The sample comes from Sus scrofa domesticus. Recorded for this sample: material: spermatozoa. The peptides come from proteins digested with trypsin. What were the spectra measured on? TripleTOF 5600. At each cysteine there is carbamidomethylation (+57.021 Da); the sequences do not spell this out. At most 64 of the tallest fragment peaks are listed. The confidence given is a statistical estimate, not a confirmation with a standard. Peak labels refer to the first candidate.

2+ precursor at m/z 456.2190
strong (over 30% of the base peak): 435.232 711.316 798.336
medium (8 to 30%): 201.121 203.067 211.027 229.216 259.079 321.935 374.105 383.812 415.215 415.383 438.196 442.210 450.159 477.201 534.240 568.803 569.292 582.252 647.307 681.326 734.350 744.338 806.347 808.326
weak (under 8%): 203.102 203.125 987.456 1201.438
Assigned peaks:
435.232 y3
711.316 y5
798.336 y6
201.121 b2
477.201 b4
647.307 y5-CH4SO
Likeliest peptide: LSEM(ox)PYR
Match probability: 0.85
Alternatives: something unlisted (confidence 0.15)
Elemental formula: C39H62N10O13S
Calculated monoisotopic mass: 910.4219 Da
Precursor mass error: +1.7 ppm
Cleavages seen: 3 of 6
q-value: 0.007
Protein: Calicin (CCIN, F1ST87)
Species: Sus scrofa